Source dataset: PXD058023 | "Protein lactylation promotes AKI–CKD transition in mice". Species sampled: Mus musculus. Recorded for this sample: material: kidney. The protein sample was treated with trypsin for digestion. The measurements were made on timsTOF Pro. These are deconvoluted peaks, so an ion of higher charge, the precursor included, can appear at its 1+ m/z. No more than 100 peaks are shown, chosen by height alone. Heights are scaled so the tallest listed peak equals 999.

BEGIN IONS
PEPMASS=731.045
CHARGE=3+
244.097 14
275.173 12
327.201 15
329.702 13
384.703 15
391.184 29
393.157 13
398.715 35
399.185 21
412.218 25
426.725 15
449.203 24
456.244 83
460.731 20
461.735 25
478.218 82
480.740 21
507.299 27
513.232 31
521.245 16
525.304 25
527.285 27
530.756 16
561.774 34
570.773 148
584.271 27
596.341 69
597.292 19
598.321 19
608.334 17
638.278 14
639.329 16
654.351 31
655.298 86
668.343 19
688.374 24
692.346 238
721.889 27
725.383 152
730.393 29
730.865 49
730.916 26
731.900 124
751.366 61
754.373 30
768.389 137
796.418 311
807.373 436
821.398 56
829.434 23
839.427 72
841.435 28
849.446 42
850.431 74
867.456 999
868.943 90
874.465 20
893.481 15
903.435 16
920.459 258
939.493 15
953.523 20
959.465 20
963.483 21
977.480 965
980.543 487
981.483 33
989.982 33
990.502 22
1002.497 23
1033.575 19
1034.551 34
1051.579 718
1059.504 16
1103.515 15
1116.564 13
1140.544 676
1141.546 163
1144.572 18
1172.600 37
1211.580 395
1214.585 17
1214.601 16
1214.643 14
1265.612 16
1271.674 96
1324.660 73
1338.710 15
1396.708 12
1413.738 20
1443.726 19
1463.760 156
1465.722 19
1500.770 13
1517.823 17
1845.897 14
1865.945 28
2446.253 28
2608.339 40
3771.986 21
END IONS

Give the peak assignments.
391.184 y3+ +EDK
478.218 y4+ +S
692.346 y5+ +K(hib)
807.373 y6+ +D
920.459 y7+ +L
460.731 y7++
977.480 y8+ +G
1140.544 y9+ +Y
570.773 y9++
1211.580 y10+ +A
1324.660 y11+ +L
989.982 y18++
327.201 b3+ +VIN
456.244 b4+ +E
654.351 b6+ +PT
725.383 b7+ +A
796.418 b8+ +A
867.456 b9+ +A
980.543 b10+ +L
1051.579 b11+ +A
1214.643 b12+ +Y
1271.674 b13+ +G
903.435 y7-NH3+
959.465 y8-H2O+
561.774 y9-H2O++
597.292 y10-H2O++
981.483 y18-NH3++
849.446 b9-H2O+
850.431 b9-NH3+
1033.575 b11-H2O+
1034.551 b11-NH3+
399.185 internal EPTA
412.218 internal PTAAA
449.203 internal YGLD
525.304 internal PTAAAL
1141.546 y9+ M+1

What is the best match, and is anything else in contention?
1. VINEPTAAALAYGLDK(hib)SEDK | 90%

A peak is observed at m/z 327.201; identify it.
The ion at m/z 327.201 is b3+, corresponding to the first 3 residues (VIN), charge 1+.

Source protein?
Stress-70 protein, mitochondrial (Hspa9, P38647), residues 219 to 238.